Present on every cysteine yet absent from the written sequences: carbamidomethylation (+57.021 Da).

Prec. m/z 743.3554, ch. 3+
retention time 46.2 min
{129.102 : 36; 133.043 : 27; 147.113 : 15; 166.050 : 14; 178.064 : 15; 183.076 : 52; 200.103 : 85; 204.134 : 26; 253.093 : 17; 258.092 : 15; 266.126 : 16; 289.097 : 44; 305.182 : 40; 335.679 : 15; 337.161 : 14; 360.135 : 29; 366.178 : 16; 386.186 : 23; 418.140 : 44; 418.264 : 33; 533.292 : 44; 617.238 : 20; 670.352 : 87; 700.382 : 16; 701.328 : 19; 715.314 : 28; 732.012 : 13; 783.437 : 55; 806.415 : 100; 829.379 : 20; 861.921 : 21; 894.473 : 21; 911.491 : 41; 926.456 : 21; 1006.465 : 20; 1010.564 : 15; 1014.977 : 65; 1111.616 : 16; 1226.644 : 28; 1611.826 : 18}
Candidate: AQCQEPCKDTVQIHDITGK
Reliability: secure, 99%
Modified residues: only the fixed ones
Mass error: +3.7 ppm
Protein: Fibrinogen gamma chain (FGG, P02679)
Residues: 159-177
Species: Homo sapiens
Observed mass: 2227.044 Da
Peptide ends: one end was not made by the enzyme
Order not fixed by the main ion series: A1-Q2, Q4-E5, P6-K8
Fragment matches: 129.102 [y1-H2O] | 133.043 [immonium C(cam)] | 147.113 [y1] | 183.076 [b2-NH3] | 200.103 [b2] | 204.134 [y2] | 253.093 [HD internal] | 258.092 [PC internal] | 289.097 [QC internal] | 305.182 [y3] | 335.679 [y6++] | 360.135 [b3] | 366.178 [IHD internal] | 386.186 [PCK internal] | 418.140 [CQE internal] | 418.264 [y4] | 533.292 [y5] | 617.238 [b5] | 670.352 [y6] | 701.328 [PCKDTV internal] | 783.437 [y7] | 806.415 [y14++] | 861.921 [y15-H2O++] | 894.473 [y8-NH3] | 911.491 [y8] | 926.456 [y16-NH3++] | 1006.465 [y17-NH3++] | 1010.564 [y9] | 1014.977 [y17++] | 1111.616 [y10] | 1226.644 [y11] | 1611.826 [y14]

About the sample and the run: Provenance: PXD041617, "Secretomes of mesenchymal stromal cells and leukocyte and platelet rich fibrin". Species: Homo sapiens. Conditions of this sample: material: L-PRF conditioned medium; extract: conditioned medium, 3 kDa ultrafiltration. The proteins had been digested by trypsin. Spectra were recorded on LTQ Orbitrap Elite using HCD fragmentation.